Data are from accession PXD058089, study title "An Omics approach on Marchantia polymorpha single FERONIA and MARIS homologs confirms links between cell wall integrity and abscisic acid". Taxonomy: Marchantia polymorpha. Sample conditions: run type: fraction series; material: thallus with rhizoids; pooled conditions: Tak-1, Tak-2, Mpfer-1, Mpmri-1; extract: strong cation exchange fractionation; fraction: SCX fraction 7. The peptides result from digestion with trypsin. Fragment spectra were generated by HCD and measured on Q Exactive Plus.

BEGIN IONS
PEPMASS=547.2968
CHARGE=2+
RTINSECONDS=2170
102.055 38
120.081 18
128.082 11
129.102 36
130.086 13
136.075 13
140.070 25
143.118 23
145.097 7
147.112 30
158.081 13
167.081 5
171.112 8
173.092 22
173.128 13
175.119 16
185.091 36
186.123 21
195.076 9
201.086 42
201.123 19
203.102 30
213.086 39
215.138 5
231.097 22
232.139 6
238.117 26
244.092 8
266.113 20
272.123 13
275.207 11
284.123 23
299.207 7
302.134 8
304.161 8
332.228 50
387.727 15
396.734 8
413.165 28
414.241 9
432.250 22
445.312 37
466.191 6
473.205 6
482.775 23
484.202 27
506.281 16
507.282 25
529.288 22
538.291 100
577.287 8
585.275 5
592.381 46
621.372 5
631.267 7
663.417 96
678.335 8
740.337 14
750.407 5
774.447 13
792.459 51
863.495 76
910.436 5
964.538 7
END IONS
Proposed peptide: ETAEAFLGKK
Match confidence: 99%
Not ruled out: n/a
Elemental formula: C49H80N12O16
Precursor error: -2.3 ppm
Share of listed intensity explained: 74%
Measured neutral mass: 1092.579 Da
Order not fixed by the main ion series: none
Matched peaks: 102.06 = a1 | 120.08 = imm(F) | 129.10 = y1-H2O | 130.09 = y1-NH3 | 143.12 = internal LG-CO | 145.10 = internal TA-CO | 147.11 = y1 | 171.11 = internal LG | 173.09 = internal TA | 186.12 = internal GK | 201.09 = internal AE | 203.10 = a2 | 213.09 = b2-H2O | 231.10 = b2 | 272.12 = internal AEA | 275.21 = y2 | 284.12 = b3-H2O | 299.21 = internal LGK | 302.13 = b3 | 332.23 = y3 | 387.73 = y7-H2O^2 | 396.73 = y7^2 | 413.17 = b4-H2O | 432.25 = y8^2 | 445.31 = y4 | 482.78 = y9^2 | 484.20 = b5-H2O | 538.29 = precursor-H2O^2 | 592.38 = y5 | 631.27 = b6-H2O | 663.42 = y6 | 774.45 = y7-H2O | 792.46 = y7 | 863.50 = y8 | 964.54 = y9